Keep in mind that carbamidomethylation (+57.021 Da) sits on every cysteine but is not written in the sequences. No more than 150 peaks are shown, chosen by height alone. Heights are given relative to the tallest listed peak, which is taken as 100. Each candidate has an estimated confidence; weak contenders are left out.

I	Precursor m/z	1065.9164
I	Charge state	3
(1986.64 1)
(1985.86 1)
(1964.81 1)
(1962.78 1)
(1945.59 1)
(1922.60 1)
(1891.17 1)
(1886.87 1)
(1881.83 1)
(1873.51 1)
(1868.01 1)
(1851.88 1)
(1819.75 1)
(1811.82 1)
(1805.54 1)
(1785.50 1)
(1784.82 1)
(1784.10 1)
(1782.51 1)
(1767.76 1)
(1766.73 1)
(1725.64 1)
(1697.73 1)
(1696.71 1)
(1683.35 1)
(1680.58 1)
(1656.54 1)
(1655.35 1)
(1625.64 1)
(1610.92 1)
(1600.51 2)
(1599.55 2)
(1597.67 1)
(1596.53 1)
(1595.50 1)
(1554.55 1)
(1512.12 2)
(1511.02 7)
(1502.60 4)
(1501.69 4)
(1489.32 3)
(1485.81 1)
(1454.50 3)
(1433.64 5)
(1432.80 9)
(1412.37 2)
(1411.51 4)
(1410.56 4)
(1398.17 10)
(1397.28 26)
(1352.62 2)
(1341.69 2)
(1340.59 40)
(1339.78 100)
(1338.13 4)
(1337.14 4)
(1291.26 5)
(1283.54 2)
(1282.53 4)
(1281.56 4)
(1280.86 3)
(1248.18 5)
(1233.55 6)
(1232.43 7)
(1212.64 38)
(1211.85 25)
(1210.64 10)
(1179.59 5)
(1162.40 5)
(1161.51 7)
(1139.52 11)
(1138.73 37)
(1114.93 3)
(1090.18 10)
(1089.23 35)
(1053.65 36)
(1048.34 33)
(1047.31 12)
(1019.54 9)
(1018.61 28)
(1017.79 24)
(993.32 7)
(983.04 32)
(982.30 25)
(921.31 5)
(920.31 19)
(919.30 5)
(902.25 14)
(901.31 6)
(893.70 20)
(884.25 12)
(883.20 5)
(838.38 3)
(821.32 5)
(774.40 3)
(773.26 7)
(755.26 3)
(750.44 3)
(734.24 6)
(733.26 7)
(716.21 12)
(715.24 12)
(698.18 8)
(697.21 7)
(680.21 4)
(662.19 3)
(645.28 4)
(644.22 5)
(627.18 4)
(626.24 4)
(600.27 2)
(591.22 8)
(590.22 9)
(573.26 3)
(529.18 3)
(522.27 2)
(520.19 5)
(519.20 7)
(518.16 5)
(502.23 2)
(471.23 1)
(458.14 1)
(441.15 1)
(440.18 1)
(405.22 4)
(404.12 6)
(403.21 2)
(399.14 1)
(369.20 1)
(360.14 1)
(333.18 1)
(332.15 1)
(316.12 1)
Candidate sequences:
1) AFLADPSAFVAAAPVAAATTAAPAAAAAPAK(+8)VEAK(+8) - 0.99
Chemical formula: C133[13C]12H231N33[15N]4O43 | Theoretical neutral mass: 3194.7310 Da | Backbone bonds with an ion: 16 of 34 | From protein: Large ribosomal subunit protein uL10 (RPLP0, P05388) | Position in protein: 267-301 | Taxon: Homo sapiens | Precursor neutral mass: 3194.727 Da | Order not shown by the fragments: A1-F2, S7-A8, P14-V15, T19-A21, P23-A30, K31-K35
Assigned peaks:
b5 518.16
y5-NH3 573.26
y5 590.22
y6-NH3 644.22
b15++ 715.24
b8-H2O 755.26
b8 773.26
b8 iso1 774.40
b18++ 821.32
y20++ 884.25
y30+++ 893.70
b9-H2O 902.25
b9 920.31
b9 iso1 921.31
y22++ 983.04
y23++ 1017.79
y24++ 1053.65
y25++ 1089.23
y26++ 1138.73
b12 1161.51
b12 iso1 1162.40
y13 1210.64
y27++ 1212.64
b13 1232.43
b13 iso1 1233.55
y14 1281.56
y29++ 1291.26
y30++ 1339.78
y31++ 1397.28
b15-H2O 1410.56
y32++ 1432.80
y33++ 1489.32

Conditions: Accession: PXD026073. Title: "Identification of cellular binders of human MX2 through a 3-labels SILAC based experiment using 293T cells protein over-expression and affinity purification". The sample was sourced from Homo sapiens. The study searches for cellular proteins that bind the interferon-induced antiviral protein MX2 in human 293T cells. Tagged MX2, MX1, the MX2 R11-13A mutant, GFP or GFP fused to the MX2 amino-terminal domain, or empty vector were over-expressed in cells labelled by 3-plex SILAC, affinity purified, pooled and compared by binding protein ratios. Sample details: strain: 293T; material: cell lysate; extract: streptavidin affinity purification. Enzymatic digestion was performed using trypsin. MS used: LTQ Orbitrap Velos. Expect fragment mass errors of up to 0.5 m/z.